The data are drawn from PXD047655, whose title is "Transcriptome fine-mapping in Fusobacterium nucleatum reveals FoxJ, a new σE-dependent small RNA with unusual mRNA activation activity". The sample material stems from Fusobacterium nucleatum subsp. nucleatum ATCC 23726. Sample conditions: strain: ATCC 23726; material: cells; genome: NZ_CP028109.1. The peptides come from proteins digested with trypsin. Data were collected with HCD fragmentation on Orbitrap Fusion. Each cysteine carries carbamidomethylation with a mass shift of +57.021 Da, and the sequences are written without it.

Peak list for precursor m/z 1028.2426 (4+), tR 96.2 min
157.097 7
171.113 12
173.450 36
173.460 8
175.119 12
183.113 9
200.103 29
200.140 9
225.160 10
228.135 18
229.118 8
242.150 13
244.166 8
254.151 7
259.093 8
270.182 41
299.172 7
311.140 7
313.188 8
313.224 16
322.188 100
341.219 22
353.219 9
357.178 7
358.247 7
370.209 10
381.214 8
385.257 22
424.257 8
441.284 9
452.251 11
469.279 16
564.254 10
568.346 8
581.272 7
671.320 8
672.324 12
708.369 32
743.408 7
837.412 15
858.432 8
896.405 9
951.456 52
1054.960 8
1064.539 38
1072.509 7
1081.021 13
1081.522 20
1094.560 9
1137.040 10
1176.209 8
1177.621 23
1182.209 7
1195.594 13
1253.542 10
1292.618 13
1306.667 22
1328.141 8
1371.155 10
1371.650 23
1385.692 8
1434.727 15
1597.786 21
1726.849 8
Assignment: VGLAQVEENSDGGISAGHVEPNSHQYQELINEGTIDFR, probability 0.90
Modifications: none
Chemical formula: C175H269N51O64
Mass error: +1.2 ppm
Share of listed intensity explained: 71%
Cleavages seen: 17 of 37
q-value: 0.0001
Taxon: Fusobacterium nucleatum
Neutral mass: 4108.941 Da
Order not fixed by the main ion series: V1-G2, E7-I14, S15-N22, S23-Q25, G33-D36
Annotated peaks: {"y1": 175.119, "y2": 322.188, "y6": 708.369, "y7": 837.412, "y8": 951.456, "y9": 1064.539, "y10": 1177.621, "y11": 1306.667, "y12": 1434.727, "y13": 1597.786, "y24^2": 1371.155, "b2": 157.097, "b3": 270.182, "b4": 341.219, "b5": 469.279, "b6": 568.346, "b22^2": 1081.021, "y19-NH3^2": 1137.040, "b5-NH3": 452.251, "b22-NH3^2": 1072.509, "a4": 313.224, "a5": 441.284, "internal GL": 171.113, "internal AQ": 200.103, "internal QV-CO": 200.140, "internal QV": 228.135, "internal VE": 229.118, "internal GLA": 242.150, "internal EE": 259.093, "internal AQV": 299.172, "internal LAQ": 313.188, "internal QVE": 357.178, "internal GLAQ": 370.209, "internal PNSHQ": 564.254, "b22^2+i": 1081.522, "y24^2+i": 1371.650}